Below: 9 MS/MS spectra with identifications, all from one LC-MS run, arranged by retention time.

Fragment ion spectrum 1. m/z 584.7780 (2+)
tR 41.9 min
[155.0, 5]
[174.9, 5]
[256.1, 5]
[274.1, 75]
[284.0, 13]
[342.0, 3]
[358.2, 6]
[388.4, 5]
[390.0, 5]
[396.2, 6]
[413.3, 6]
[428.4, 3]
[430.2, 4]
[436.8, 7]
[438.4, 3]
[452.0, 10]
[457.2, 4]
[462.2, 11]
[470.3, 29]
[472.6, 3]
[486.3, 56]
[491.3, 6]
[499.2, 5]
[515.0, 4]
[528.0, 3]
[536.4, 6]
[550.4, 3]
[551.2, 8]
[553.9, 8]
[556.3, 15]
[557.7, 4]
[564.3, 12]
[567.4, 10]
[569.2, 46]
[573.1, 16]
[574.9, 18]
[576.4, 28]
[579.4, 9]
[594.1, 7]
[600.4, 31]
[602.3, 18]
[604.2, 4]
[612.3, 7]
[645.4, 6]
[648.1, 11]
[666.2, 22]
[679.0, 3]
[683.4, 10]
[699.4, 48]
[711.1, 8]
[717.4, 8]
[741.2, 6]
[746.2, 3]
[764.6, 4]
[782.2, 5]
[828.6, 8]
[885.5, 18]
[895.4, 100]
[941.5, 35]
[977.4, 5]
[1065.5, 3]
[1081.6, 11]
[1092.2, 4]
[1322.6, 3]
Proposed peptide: GPEGEVNPDVR [0.99]
Peaks accounted for:
b9 895.4
y2 274.1
y4 486.3
y6 699.4
b6 569.2
y5 600.4
b5 470.3
b7-NH3 666.2
y8 885.5
y10²⁺ 556.3
b3 284.0
b7 683.4
b6-H2O 551.2
y7 828.6
b10-NH3 977.4
b2 155.0

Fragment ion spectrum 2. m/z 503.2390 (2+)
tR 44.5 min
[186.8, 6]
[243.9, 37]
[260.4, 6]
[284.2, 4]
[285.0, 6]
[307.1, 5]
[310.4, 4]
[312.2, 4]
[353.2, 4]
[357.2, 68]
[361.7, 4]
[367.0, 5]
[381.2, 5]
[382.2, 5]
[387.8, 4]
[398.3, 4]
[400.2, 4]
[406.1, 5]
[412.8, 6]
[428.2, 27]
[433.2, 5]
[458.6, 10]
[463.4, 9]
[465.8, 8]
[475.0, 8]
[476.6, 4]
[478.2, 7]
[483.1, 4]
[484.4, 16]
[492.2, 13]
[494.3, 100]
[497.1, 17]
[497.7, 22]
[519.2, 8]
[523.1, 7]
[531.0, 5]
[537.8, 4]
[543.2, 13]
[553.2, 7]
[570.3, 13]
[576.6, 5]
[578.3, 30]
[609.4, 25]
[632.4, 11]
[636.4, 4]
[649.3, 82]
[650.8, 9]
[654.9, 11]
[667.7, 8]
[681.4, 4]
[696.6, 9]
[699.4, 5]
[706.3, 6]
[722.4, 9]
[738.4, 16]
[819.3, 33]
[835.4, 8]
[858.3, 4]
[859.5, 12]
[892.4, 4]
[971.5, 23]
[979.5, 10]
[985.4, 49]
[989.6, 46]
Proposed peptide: DAGLADGVC[+57.0215]K [0.99]
Peaks accounted for:
precursor-H2O²⁺ 494.3
y6 649.3
b4 357.2
b3 243.9
y8 819.3
y5 578.3
b5 428.2
b6 543.2
y4 463.4
y3 406.1
y2 307.1
b8 699.4
b8-H2O 681.4
a5 400.2

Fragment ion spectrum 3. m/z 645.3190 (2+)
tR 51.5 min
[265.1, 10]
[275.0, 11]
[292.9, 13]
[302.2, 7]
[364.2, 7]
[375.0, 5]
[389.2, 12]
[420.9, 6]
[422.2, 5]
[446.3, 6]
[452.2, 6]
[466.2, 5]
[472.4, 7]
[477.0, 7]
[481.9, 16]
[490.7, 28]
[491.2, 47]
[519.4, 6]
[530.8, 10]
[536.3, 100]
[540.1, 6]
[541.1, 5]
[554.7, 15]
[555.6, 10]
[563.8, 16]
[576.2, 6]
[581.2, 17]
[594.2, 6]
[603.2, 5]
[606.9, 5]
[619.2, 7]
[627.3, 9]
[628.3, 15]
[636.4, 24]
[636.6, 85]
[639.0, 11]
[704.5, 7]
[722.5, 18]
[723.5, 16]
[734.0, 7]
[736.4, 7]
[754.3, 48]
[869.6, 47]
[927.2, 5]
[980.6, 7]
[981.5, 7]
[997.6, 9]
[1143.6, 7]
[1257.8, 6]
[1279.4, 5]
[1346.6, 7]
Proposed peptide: YEQFADFNKK [0.99]
Peaks accounted for:
y4 536.3
precursor-H2O²⁺ 636.6
b6 754.3
y7 869.6
y6 722.5
y9²⁺ 563.8
y9-H2O²⁺ 554.7
b2 292.9
y3 389.2
b2-H2O or y2 275.0
b5 639.0
a2 265.1
y8 997.6
b9 1143.6
b6-H2O 736.4
y6-H2O 704.5
a4 540.1
y4-NH3 519.4

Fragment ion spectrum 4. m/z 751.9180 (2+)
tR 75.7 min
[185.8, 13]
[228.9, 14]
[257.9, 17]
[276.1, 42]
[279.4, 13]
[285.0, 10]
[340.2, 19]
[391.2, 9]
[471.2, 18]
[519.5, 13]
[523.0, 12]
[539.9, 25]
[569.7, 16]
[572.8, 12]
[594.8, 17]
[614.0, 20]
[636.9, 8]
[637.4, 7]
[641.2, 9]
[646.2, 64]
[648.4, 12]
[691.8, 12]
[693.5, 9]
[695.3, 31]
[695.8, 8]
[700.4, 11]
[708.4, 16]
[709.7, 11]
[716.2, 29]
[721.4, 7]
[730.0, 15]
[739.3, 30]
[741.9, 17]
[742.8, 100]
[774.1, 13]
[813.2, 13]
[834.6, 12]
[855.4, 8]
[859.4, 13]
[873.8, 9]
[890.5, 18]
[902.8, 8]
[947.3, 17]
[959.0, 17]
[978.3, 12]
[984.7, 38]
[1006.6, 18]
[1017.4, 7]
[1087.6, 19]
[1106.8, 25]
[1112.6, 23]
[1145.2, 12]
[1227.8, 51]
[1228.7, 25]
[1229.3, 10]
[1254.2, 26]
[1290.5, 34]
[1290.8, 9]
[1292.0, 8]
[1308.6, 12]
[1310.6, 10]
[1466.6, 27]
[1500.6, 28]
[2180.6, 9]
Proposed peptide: LVALTDEIEKDEK [0.99]
Peaks accounted for:
precursor-H2O²⁺ 742.8
y11²⁺ 646.2
b11 1227.8
y2 276.1
b9 984.7
y11 1290.5
y12²⁺ 695.3
b11 isotope 1228.7
y9 1106.8
b10 1112.6
y7 890.5
y4 519.5
y5 648.4
y3 391.2
y11-H2O²⁺ 636.9
b8 855.4

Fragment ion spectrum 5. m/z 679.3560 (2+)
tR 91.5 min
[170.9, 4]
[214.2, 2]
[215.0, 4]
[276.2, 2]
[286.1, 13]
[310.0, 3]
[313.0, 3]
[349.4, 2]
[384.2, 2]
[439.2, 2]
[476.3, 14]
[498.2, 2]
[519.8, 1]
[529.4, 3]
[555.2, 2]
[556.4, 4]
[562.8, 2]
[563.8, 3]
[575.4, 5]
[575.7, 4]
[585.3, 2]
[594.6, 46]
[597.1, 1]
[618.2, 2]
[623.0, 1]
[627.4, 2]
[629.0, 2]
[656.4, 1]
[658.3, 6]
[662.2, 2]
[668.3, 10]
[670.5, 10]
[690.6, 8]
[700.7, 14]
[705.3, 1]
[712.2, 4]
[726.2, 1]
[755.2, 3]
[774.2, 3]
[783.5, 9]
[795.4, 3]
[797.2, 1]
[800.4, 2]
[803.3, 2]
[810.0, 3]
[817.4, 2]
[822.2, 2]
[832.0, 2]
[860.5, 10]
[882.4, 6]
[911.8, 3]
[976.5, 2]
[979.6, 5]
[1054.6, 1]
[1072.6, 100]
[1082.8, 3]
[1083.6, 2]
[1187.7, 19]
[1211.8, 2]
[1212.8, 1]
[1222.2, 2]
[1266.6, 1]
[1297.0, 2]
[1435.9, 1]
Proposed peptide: AVDPDGLDVSLEK [0.99]
Peaks accounted for:
y10 1072.6
y11²⁺ 594.6
y11 1187.7
y4 476.3
b3 286.1
y8 860.5
b7 668.3
precursor-H2O²⁺ 670.5
b8 783.5
y6 690.6
b9 882.4
y5 575.4
b11 1082.8
b6 555.2
y7 803.3
y2 276.2

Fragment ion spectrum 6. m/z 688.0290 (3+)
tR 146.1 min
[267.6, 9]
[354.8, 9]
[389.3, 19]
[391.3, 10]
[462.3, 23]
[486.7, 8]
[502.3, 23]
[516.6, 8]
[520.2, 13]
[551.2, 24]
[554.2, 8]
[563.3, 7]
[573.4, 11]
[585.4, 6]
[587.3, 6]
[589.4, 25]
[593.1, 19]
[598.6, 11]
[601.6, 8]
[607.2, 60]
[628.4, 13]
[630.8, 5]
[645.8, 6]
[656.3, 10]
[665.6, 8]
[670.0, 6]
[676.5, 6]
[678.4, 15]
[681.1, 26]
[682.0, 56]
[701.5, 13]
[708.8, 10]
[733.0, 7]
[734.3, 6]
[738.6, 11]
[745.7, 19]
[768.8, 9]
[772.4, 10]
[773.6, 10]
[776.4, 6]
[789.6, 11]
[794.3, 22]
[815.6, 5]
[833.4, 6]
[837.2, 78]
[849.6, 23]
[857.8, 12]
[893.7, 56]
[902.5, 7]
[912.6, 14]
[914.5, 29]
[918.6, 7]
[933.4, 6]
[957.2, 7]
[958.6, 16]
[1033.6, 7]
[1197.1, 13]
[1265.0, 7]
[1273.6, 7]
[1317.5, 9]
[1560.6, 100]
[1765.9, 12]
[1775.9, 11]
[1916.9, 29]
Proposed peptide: RTEQEQAEQIFEALLEK [0.99]
Peaks accounted for:
b13 1560.6
b14²⁺ 837.2
b10²⁺ 607.2
precursor-H2O³⁺ 682.0
b15²⁺ 893.7
b11²⁺ 681.1
b9²⁺ 551.2
y4 502.3
y7 849.6
y3 389.3
b12²⁺ 745.7
b16²⁺ 958.6
y5 573.4
b6 772.4
y10-H2O²⁺ 601.6
b8²⁺ 486.7
y11-NH3 1273.6
y11²⁺ 645.8

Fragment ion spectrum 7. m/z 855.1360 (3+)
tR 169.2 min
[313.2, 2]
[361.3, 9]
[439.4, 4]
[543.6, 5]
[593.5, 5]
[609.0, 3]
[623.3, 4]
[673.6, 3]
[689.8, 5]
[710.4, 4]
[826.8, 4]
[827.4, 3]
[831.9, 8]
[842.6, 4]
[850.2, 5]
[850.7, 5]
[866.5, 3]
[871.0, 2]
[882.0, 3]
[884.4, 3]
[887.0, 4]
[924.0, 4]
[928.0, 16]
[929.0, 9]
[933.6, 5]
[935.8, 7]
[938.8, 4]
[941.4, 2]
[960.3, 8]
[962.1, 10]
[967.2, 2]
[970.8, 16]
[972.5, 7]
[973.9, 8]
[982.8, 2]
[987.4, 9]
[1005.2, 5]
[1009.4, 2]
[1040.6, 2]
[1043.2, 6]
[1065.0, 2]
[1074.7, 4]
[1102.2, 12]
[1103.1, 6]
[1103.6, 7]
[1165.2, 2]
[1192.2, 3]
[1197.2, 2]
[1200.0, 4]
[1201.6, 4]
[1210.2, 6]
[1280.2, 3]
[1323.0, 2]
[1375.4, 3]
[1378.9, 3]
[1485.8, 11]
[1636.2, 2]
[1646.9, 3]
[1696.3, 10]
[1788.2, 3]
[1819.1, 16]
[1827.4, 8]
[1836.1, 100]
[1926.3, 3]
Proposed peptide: HGVVPGLVTILVGENPASISYVTLK [0.90]
Peaks accounted for:
b19-H2O 1836.1
b19²⁺ 928.0
b20²⁺ 970.8
b22²⁺ 1102.2
b15 1485.8
b20-H2O²⁺ 962.1
y3 361.3
b12²⁺ 593.5
y13²⁺ 689.8
y6 710.4
b9-H2O 842.6
y5 623.3
y13 1378.9
b18²⁺ 871.0

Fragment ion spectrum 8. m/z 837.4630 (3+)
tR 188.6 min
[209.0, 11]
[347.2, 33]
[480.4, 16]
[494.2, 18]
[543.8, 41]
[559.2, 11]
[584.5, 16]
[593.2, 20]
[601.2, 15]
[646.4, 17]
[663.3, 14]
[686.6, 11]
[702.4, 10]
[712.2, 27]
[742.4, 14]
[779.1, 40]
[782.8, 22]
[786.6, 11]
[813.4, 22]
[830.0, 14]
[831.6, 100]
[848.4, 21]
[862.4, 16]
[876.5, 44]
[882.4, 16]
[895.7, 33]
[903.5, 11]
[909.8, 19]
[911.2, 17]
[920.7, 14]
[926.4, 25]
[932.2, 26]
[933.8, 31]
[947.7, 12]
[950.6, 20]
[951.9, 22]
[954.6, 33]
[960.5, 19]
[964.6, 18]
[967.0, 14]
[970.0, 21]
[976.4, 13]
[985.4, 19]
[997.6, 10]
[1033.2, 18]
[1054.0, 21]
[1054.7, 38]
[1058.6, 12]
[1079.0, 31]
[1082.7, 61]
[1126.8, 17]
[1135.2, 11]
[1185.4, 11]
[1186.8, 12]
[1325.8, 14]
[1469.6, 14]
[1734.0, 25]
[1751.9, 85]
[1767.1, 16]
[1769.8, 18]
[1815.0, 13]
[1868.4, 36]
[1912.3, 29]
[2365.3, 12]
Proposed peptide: SGRDDVDELVVPVADIAIELGSIK [0.90]
Peaks accounted for:
precursor-H2O³⁺ 831.6
b17 1751.9
b21²⁺ 1082.7
b17²⁺ 876.5
b10²⁺ 543.8
y3 347.2
y18-H2O²⁺ 932.2
b17-H2O 1734.0
y8-NH3 813.4
b20²⁺ 1054.0
b11²⁺ 593.2
b9²⁺ 494.2
y6 646.4
y13²⁺ 663.3
y7-NH3 742.4
y13 1325.8
y10 1058.6
b4²⁺ 209.0
b11 1185.4
b19²⁺ 997.6

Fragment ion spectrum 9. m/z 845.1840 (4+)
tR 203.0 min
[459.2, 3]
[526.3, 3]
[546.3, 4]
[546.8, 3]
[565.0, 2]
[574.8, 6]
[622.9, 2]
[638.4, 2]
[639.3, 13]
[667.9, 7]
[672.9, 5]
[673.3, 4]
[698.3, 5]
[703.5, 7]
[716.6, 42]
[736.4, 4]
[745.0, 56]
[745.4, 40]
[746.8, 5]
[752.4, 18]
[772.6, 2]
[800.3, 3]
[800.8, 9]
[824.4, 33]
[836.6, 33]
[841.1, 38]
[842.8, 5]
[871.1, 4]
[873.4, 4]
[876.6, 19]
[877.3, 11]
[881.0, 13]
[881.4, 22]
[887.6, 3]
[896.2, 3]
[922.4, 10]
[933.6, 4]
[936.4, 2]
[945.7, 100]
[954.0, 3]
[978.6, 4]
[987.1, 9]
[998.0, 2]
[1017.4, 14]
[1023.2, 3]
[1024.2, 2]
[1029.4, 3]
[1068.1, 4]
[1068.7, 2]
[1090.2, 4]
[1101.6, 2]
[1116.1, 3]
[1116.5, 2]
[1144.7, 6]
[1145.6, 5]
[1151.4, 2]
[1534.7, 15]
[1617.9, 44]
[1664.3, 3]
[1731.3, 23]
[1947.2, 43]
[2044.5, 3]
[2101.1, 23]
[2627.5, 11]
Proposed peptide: RADYFVPELGEGAEILEGSTDEVIEELIKR [0.99]
Peaks accounted for:
b17²⁺ 945.7
y13²⁺ 745.0
y14 1617.9
b18 1947.2
y12²⁺ 716.6
precursor-H2O⁴⁺ 841.1
b15²⁺ 824.4
y19 2101.1
b16²⁺ 881.4
y24³⁺ 876.6
b6 752.4
b14 1534.7
b19²⁺ 1017.4
b11²⁺ 639.3
y16²⁺ 922.4
y22³⁺ 800.8
y17²⁺ 987.1
b12²⁺ 667.9
b13²⁺ 703.5
b10²⁺ 574.8
y11²⁺ 672.9
b9²⁺ 546.3
b20²⁺ 1068.1
y20²⁺ 1116.1
b17-H2O²⁺ 936.4
y9²⁺ 565.0
b21-H2O²⁺ 1116.5

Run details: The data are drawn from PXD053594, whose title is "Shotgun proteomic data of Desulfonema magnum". The sample was sourced from Desulfonema magnum str. Montpellier. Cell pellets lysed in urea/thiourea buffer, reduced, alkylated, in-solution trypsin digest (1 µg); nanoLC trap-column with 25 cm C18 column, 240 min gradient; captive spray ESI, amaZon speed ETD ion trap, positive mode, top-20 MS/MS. Sample conditions: material: cells; medium: butyrate; extract: whole-cell lysate, in-solution tryptic digest (shotgun). The enzyme used for digestion was trypsin. Measurements were performed with Bruker Daltonics amaZon series as the instrument. Fragment m/z values are accurate only to about 0.5.